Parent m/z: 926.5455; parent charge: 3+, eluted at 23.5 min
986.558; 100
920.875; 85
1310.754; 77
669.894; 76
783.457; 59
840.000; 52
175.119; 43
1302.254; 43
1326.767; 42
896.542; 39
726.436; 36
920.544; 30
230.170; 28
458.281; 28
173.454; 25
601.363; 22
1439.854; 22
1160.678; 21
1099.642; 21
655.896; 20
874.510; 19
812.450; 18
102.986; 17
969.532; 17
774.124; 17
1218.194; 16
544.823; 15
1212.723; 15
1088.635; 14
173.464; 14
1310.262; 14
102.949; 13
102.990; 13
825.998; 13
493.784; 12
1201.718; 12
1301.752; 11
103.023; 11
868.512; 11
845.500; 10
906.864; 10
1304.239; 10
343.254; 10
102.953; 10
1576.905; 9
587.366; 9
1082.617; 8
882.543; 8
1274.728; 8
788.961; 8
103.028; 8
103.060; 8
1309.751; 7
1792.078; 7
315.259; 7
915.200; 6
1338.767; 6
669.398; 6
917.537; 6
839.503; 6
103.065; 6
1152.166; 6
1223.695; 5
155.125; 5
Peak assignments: y1 = 175.12, cleaved tag = 230.17, a1 = 315.26, b1 = 343.25, b2 = 458.28, y6^2 = 493.78, b6^2 = 544.82, b7^2 = 601.36, b8^2 = 669.89, b9^2 = 726.44, y16^3 = 774.12, b10^2 = 783.46, y11^2 = 788.96, int PNK(tmt)QD = 812.45, b11^2 = 840.00, y12^2 = 845.50, b12^2 = 896.54, parent-H2O^3 = 920.54, parent-NH3^3 = 920.88, y6-NH3 = 969.53, y6 = 986.56, y7-NH3 = 1082.62, b6 = 1088.64, y7 = 1099.64, y16-NH3^2 = 1152.17, y16^2 = 1160.68, b7 = 1201.72, y8 = 1212.72, y17^2 = 1218.19, b17^2 = 1302.25, y9-NH3 = 1309.75, y9 = 1326.77, b8 = 1338.77, y10 = 1439.85, y11 = 1576.91, b12 = 1792.08
Interpretation: (tmt)-LDSGK(tmt)ELHINLIPNK(tmt)QDR [99%]
Elemental formula: C114[13C]12H212N31[15N]3O35 | Share of listed intensity explained: 72% | Protein match: Heat shock protein HSP 90-alpha (HSP90AA1, P07900) | Residues: 70-87 | Protein's organism: Homo sapiens

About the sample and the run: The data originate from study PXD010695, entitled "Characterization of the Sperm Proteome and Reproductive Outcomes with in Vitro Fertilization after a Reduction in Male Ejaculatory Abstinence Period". The sample was taken from Homo sapiens. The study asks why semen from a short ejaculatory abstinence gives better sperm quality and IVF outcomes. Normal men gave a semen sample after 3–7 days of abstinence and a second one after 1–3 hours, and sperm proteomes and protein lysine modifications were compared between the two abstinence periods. Sample conditions: material: sperm from semen; clinical group: normal. Proteins were proteolysed with trypsin. These are HCD spectra acquired on Orbitrap Fusion.